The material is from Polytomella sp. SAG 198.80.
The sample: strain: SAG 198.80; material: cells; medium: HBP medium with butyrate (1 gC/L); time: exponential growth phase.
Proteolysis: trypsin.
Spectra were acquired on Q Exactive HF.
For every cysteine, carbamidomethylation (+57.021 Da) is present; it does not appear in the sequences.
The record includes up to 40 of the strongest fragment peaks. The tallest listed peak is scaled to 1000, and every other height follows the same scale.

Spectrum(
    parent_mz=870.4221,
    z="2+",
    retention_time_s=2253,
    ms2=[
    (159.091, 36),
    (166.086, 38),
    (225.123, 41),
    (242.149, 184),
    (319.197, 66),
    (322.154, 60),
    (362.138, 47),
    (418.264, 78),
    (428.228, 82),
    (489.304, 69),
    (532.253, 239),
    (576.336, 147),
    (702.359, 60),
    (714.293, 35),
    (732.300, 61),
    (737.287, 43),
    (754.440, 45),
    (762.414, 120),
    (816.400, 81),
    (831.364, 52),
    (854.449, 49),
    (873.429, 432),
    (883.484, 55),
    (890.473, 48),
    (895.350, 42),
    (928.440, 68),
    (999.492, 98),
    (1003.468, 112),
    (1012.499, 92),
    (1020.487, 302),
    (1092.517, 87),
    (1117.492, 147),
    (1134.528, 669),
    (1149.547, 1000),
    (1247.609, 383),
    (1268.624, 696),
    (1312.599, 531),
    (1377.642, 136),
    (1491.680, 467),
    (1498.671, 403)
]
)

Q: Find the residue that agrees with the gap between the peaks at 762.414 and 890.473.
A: Taking the difference yields 128.059, in agreement with glutamine (Q), residue mass 128.059.

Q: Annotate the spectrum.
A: immonium W (159.091); b2-NH3 (225.123); b2 (242.149); y3 (319.197); y4 (418.264); b3 (428.228); y5 (489.304); y6 (576.336); y7 (762.414); y8-NH3 (873.429); y8 (890.473); y10 (1092.517); y11 (1149.547); y12 (1312.599); y13 (1498.671)

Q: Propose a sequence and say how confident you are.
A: {"LQWYGSDQWSAVTAK": "near certain"}

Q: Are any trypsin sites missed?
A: Zero missed sites.

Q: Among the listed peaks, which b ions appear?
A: b2 and b3.